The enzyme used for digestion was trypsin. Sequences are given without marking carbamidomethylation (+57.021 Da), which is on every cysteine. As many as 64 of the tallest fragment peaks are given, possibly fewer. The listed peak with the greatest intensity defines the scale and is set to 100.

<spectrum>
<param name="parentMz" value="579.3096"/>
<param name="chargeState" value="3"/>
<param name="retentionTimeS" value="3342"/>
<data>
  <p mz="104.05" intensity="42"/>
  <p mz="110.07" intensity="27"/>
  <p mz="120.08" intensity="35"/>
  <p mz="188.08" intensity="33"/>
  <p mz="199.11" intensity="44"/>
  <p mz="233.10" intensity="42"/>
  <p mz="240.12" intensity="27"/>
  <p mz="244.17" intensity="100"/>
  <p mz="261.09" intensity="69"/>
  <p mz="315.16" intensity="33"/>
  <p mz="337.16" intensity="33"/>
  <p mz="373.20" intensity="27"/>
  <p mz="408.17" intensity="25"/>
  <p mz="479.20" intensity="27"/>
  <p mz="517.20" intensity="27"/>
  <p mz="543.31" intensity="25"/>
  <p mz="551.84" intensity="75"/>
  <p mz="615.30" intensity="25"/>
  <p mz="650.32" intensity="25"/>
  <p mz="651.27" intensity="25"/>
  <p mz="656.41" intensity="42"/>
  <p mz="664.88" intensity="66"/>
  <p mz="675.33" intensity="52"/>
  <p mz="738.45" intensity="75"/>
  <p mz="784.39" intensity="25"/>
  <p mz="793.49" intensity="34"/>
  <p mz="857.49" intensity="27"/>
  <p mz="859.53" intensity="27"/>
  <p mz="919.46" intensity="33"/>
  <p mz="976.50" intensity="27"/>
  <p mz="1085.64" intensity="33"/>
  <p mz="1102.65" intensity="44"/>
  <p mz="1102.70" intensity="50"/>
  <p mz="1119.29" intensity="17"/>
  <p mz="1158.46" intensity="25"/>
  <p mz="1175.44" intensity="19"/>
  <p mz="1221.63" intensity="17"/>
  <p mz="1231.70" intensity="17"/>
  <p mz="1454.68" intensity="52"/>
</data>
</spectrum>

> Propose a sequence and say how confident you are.
1) MEFPEPVIHIAVEPK (confidence 99%)

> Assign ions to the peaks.
244.17 [y2]; 551.84 [y10 2+]; 261.09 [b2]; 664.88 [y12 2+]; 1102.65 [y10]; 656.41 [y6]; 104.05 [imm(M)]; 233.10 [a2]; 120.08 [imm(F)]; 1085.64 [y10-NH3]; 373.20 [y3]; 110.07 [imm(H)]; 408.17 [b3]; 543.31 [y5]; 1231.70 [y11]